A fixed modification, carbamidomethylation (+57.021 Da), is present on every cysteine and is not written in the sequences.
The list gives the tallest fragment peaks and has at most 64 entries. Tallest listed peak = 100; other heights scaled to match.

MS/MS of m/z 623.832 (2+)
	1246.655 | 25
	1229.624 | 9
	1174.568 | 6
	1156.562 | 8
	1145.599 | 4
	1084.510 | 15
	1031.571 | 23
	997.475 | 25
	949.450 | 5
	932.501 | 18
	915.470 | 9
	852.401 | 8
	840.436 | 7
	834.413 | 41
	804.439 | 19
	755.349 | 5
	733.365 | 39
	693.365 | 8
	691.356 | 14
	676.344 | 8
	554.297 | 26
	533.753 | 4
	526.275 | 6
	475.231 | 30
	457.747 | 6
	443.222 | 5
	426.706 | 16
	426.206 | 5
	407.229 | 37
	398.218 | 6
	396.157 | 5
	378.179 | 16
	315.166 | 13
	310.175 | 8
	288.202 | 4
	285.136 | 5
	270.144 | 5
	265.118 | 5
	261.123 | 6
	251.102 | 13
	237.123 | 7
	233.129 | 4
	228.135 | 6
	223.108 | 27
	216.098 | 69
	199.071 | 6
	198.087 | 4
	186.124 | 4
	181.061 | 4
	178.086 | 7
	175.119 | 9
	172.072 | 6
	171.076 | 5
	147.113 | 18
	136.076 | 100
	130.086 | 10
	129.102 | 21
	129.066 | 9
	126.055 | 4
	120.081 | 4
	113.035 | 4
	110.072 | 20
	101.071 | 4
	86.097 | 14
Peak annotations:
147.113: y1
310.175: y2
407.229: y3
554.297: y4
691.356: y5
804.439: y6
932.501: y7
1031.571: y8
1145.599: y9
216.098: b2
315.166: b3
443.222: b4
693.365: b6
840.436: b7
129.102: y1-H2O
130.086: y1-NH3
915.470: y7-NH3
198.087: b2-H2O
199.071: b2-NH3
676.344: b6-NH3
1246.655: p
228.135: int(VQ)
233.129: int(PY-CO)
261.123: int(PY)
285.136: int(HF)
398.218: int(LHF)
526.275: int(QLHF)
86.097: imm(L/I)
101.071: imm(Q)
110.072: imm(H)
120.081: imm(F)
136.076: imm(Y)
Best match: TNVQLHFPYK
ID confidence: very high, 99%
Modified residues: none | Chemical formula: C59H87N15O15 | Theoretical neutral mass: 1245.6506 Da | Backbone bonds with an ion: 9 of 9 | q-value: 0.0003 | Protein match: CLIC N-terminal domain-containing protein (NEMVEDRAFT_v1g242968, A7S5C0) | Order taken from the database: none

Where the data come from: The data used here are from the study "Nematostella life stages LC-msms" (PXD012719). In terms of species, the sample is from Nematostella vectensis. Digestion: trypsin. These spectra were measured on Q Exactive. Where isotope peaks gave a fragment's charge, it was converted to its singly charged m/z.